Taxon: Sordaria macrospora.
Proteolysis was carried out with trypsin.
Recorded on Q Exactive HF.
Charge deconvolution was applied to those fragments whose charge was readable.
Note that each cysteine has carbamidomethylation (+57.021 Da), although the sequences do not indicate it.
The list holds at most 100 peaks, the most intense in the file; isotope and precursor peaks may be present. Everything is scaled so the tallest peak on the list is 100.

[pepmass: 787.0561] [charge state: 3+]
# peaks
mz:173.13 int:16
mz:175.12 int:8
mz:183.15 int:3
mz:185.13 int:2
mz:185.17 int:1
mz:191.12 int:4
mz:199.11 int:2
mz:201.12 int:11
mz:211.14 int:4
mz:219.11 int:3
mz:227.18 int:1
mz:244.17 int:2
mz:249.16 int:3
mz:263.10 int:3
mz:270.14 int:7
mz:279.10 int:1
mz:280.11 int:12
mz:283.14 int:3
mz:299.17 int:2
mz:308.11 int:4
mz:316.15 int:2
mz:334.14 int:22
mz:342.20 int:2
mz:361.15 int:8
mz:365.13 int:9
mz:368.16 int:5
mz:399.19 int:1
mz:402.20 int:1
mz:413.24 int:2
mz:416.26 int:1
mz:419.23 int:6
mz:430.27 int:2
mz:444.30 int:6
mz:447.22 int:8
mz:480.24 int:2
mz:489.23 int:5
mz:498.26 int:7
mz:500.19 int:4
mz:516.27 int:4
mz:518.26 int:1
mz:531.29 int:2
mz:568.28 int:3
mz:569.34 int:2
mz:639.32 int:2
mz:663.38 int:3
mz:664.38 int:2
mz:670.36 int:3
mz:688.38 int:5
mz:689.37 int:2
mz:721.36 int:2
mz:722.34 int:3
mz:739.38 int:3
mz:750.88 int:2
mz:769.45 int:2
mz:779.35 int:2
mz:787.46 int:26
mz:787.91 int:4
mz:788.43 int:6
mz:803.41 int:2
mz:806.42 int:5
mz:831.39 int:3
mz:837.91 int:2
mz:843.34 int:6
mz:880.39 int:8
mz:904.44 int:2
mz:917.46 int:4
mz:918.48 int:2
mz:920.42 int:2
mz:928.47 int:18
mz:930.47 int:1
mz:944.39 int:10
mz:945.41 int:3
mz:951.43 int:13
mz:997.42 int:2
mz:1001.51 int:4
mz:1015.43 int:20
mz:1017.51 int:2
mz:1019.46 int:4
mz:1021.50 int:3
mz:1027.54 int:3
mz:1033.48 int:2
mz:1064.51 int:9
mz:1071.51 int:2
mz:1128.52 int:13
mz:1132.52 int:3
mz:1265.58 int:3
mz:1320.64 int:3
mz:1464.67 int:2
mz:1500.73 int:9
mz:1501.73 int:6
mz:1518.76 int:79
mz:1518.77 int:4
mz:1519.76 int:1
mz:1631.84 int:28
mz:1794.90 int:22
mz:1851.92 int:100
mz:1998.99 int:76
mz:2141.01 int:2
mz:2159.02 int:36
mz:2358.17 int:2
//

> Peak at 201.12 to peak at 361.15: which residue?
They sit 160.03 apart, and that matches cysteine (C) with carbamidomethylation (residue mass 160.03).

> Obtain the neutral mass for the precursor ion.
2358.146 Da, the result of (m/z minus 1.00728) times 3.

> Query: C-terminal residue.
Arginine (R)

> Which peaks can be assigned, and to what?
{"175.12": "y_1 +R", "444.30": "y_3 +LR", "688.38": "y_5 +ED", "402.20": "y_6++ +D", "1518.76": "y_12", "1631.84": "y_13 +I", "1794.90": "y_14 +Y", "1851.92": "y_15 +G", "1998.99": "y_16 +F", "2159.02": "y_17 +C", "201.12": "b_2 +SL", "361.15": "b_3 +C", "670.36": "y_5-H2O", "1500.73": "y_12-H2O", "750.88": "y_12-H2O++", "917.46": "y_15-H2O++", "2141.01": "y_17-H2O", "1071.51": "y_17-NH3++", "173.13": "a_2", "183.15": "internal IP-CO", "199.11": "internal PT", "211.14": "internal IP", "280.11": "internal CF-CO", "308.11": "internal CF", "365.13": "internal CFG", "368.16": "internal FGY", "518.26": "internal IFQE", "1501.73": "y_12-H2O M+1", "1519.76": "y_12 M+1"}

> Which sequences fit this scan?
SLCFGYIPTIFQEDEDLRR
P(correct): 90%

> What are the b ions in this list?
b2 and b3.

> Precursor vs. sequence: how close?
Compared with the calculated m/z (787.0511), the error amounts to +6.4 ppm.

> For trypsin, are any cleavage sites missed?
Yes, 1; the enzyme did not cut after R18.